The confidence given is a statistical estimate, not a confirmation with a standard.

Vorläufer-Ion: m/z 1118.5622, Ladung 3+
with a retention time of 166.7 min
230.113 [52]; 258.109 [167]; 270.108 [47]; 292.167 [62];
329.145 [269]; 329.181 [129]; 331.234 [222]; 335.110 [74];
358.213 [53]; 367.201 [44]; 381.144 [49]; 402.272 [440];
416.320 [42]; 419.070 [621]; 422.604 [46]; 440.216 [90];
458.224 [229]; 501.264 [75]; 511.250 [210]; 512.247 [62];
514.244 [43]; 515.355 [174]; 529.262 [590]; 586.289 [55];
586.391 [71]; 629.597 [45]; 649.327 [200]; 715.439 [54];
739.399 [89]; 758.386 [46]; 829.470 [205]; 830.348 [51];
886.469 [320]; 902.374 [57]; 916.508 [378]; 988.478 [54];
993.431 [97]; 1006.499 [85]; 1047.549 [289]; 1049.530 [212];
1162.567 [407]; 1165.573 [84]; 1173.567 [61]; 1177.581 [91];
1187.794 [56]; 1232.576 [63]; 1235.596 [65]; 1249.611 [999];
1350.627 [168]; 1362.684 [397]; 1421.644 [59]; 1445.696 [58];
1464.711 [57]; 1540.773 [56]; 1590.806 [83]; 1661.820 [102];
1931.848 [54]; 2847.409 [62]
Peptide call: SLQEAPLFYQGATQSAADLLSDMSNEALAIAK
Assignment confidence: 99%
Modified residues: none
Chemical formula: C146H233N37O51S
Calculated monoisotopic mass: 3352.6497 Da
Matched intensity: 72%
Bonds covered: 20 of 31
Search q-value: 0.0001
Protein match: Opine dehydrogenase domain-containing protein (NEMVEDRAFT_v1g179381, A7RLH1)
Protein positions: 232-263
Residues the ladder does not order: S1-Q3, P6-L7, G11-A16, D18-L19, I30-K32
Matched peaks: 331.23 y3 | 402.27 y4 | 515.36 y5 | 586.39 y6 | 715.44 y7 | 829.47 y8 | 916.51 y9 | 1047.55 y10 | 1162.57 y11 | 1249.61 y12 | 1362.68 y13 | 1590.81 y15 | 1661.82 y16 | 329.18 b3 | 458.22 b4 | 529.26 b5 | 739.40 b7 | 886.47 b8 | 1049.53 b9 | 1177.58 b10 | 1232.58 y12-NH3 | 440.22 b4-H2O | 511.25 b5-H2O | 501.26 a5 | 230.11 internal-TQ | 258.11 internal-QE | 329.15 internal-QEA | 358.21 internal-PLF

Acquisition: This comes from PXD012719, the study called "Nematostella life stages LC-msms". The sample material stems from Nematostella vectensis. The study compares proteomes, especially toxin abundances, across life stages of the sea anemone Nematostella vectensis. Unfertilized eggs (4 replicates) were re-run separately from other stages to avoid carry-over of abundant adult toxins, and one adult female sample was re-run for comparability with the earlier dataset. The protease used was trypsin. Fragmentation: HCD; instrument: Q Exactive.